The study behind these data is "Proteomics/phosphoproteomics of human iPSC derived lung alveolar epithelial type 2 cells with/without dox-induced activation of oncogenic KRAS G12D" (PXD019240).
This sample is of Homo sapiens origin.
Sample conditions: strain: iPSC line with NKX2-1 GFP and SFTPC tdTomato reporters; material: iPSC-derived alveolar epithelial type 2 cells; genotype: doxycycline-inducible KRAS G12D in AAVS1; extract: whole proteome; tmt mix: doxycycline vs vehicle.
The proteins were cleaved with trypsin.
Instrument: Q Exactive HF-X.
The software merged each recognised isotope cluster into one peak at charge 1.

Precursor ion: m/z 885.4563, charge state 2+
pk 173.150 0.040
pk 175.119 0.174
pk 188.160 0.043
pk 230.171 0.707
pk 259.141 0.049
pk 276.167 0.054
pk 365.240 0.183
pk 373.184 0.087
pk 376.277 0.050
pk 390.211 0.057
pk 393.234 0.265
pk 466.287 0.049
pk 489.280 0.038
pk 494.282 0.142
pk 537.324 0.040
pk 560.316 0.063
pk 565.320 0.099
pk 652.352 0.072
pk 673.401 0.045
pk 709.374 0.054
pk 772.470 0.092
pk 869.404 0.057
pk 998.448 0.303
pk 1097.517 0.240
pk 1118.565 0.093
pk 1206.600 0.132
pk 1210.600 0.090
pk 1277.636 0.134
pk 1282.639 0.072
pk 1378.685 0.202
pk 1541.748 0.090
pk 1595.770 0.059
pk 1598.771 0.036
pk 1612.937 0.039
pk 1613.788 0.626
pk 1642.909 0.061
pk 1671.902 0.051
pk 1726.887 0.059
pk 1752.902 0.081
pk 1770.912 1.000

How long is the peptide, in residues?
14 residues in total.

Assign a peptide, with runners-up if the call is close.
[TMT6plex]-YTASGC[Carbamidomethyl]EVIAVNTR (very high)

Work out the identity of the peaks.
175.119 -> y1; 230.171 -> whole tag; 259.141 -> y2-NH3; 276.167 -> y2; 365.240 -> a1; 373.184 -> y3-NH3; 390.211 -> y3; 393.234 -> b1; 466.287 -> a2; 489.280 -> y4; 494.282 -> b2; 537.324 -> a3; 560.316 -> y5; 565.320 -> b3; 652.352 -> b4; 673.401 -> y6; 709.374 -> b5; 772.470 -> y7; 869.404 -> b6; 998.448 -> b7; 1097.517 -> b8; 1118.565 -> y10; 1210.600 -> b9

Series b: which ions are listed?
b1, b2, b3, b4, b5, b6, b7, b8 and b9.

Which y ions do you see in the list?
y1, y2, y3, y4, y5, y6, y7 and y10.

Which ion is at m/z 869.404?
At m/z 869.404 the ion is b6, which denotes the first 6 residues (YTASGC), charge 1+.

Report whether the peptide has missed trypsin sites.
None.